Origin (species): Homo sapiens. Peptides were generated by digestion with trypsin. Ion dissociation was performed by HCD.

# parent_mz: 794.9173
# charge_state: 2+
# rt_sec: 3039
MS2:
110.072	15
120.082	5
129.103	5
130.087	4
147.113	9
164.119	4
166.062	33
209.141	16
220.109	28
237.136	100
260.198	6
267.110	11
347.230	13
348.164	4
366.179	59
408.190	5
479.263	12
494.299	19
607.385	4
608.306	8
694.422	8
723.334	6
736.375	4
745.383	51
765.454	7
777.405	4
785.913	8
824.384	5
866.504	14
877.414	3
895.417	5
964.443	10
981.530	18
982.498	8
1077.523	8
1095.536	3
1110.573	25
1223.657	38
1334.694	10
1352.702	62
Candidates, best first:
1. VHQ(+0.98)LEDTASIFSLK (secure)
Modified residues: deamidation on Q3; Precursor mass error: +3.5 ppm; Explained intensity: 88%; Backbone bonds with an ion: 13 of 13; From protein: Cyclin-dependent kinase 18 (CDK18, Q07002); Taxon: Homo sapiens; Residues whose order the peaks leave open: none
Annotation: 147.113 -> y1, 260.198 -> y2, 347.230 -> y3, 494.299 -> y4, 607.385 -> y5, 694.422 -> y6, 765.454 -> y7, 866.504 -> y8, 981.530 -> y9, 1110.573 -> y10, 1223.657 -> y11, 1352.702 -> y12, 745.383 -> y13^2, 237.136 -> b2, 366.179 -> b3, 479.263 -> b4, 608.306 -> b5, 723.334 -> b6, 824.384 -> b7, 895.417 -> b8, 1095.536 -> b10, 129.103 -> y1-H2O, 130.087 -> y1-NH3, 1334.694 -> y12-H2O, 736.375 -> y13-H2O^2, 348.164 -> b3-H2O, 877.414 -> b8-H2O, 964.443 -> b9-H2O, 1077.523 -> b10-H2O, 209.141 -> a2, 785.913 -> p-H2O^2, 267.110 -> int(HQ(+0.98)), 110.072 -> immonium H, 120.082 -> immonium F